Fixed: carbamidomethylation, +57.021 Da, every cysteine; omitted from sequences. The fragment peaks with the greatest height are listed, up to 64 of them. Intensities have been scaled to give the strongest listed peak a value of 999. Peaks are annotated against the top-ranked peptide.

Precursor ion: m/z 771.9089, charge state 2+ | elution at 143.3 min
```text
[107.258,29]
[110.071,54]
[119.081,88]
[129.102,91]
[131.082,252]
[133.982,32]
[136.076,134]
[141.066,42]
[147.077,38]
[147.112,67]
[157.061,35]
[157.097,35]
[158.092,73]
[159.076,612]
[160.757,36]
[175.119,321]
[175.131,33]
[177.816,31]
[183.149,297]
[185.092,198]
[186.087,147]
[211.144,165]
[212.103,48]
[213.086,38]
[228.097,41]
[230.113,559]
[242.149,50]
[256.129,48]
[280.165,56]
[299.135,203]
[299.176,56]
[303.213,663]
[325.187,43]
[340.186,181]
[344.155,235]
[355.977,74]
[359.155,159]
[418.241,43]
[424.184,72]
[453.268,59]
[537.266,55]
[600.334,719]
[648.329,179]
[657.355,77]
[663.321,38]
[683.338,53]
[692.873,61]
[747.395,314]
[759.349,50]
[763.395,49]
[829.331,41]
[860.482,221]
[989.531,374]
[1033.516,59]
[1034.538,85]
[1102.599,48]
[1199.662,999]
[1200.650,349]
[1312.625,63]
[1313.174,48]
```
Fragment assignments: 131.082 [a2]; 141.066 [b2-H2O]; 158.092 [y1-NH3]; 159.076 [b2]; 175.119 [y1]; 183.149 [internal PI-CO]; 186.087 [internal AN]; 211.144 [internal PI]; 212.103 [b3-H2O]; 230.113 [b3]; 303.213 [y2]; 325.187 [internal NPI]; 340.186 [internal PIE]; 344.155 [b4]; 418.241 [y3]; 424.184 [b5-NH3]; 453.268 [internal PIEI]; 537.266 [b6-NH3]; 600.334 [y10++]; 648.329 [y5]; 657.355 [y11++]; 683.338 [b7]; 692.873 [y12++]; 747.395 [y6]; 763.395 [precursor-NH3++]; 860.482 [y7]; 989.531 [y8]; 1102.599 [y9]; 1199.662 [y10]
Call: SAANPIEIVTEDKR
Chance of being right: 99%
Modifications: none
Calculated mass: 1541.8049 Da
Precursor mass error: -1.1 ppm
Intensity explained: 75%
Bonds covered: 11 of 13
Observed mass: 1541.803 Da

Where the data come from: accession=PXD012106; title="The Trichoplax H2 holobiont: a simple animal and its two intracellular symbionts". Sample species: Trichoplax sp. H2. The proteins underwent trypsin digestion. The instrument in this experiment was Q Exactive; ions were fragmented by HCD.